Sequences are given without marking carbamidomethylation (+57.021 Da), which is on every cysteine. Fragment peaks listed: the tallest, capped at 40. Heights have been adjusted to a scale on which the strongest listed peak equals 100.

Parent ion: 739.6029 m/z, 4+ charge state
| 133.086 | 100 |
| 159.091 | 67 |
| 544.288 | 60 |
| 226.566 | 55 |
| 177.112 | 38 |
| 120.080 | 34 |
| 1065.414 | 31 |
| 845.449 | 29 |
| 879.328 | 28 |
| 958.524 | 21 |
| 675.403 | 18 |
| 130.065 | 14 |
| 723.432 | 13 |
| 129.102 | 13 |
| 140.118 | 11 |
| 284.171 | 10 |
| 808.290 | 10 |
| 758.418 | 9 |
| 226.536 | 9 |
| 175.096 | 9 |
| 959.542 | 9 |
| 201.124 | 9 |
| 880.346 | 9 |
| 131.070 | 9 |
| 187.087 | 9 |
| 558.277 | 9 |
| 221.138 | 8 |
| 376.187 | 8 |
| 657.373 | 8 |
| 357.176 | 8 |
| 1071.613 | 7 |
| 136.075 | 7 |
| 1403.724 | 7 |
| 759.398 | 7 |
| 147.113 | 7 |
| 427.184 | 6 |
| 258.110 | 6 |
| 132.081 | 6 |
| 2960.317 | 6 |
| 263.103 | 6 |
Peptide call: KTCDGMDAWIFDIDDTLLSTIPYHK
Conf.: 0.90
Modified residues: only the fixed ones | Chemical formula: C132H199N31O42S2 | Precursor mass error: -0.2 ppm | Explained intensity: 50% | Backbone bonds with an ion: 11 of 24 | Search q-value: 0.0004 | Neutral mass: 2954.382 Da | Residues the ladder does not order: K1-D7, I10-T16, P22-Y23
Fragment ions:
| 133.086 | 100 | = none
| 159.091 | 67 | = immonium W
| 544.288 | 60 | = y4
| 226.566 | 55 | = none
| 177.112 | 38 | = none
| 120.080 | 34 | = immonium F
| 1065.414 | 31 | = b9
| 845.449 | 29 | = y7
| 879.328 | 28 | = b8
| 958.524 | 21 | = y8
| 675.403 | 18 | = none
| 130.065 | 14 | = none
| 723.432 | 13 | = none
| 129.102 | 13 | = y1-H2O
| 140.118 | 11 | = none
| 284.171 | 10 | = y2
| 808.290 | 10 | = b7
| 758.418 | 9 | = y6
| 226.536 | 9 | = none
| 175.096 | 9 | = none
| 959.542 | 9 | = none
| 201.124 | 9 | = int. LS
| 880.346 | 9 | = none
| 131.070 | 9 | = none
| 187.087 | 9 | = none
| 558.277 | 9 | = none
| 221.138 | 8 | = none
| 376.187 | 8 | = int. IFD
| 657.373 | 8 | = y5
| 357.176 | 8 | = none
| 1071.613 | 7 | = y9
| 136.075 | 7 | = immonium Y
| 1403.724 | 7 | = none
| 759.398 | 7 | = none
| 147.113 | 7 | = y1
| 427.184 | 6 | = none
| 258.110 | 6 | = none
| 132.081 | 6 | = none
| 2960.317 | 6 | = none
| 263.103 | 6 | = int. FD

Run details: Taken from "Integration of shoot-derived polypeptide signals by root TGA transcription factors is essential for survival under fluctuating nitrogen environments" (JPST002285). Source species: Arabidopsis thaliana. Protein digestion was performed with trypsin. Fragmentation: HCD; instrument: Orbitrap Exploris 480.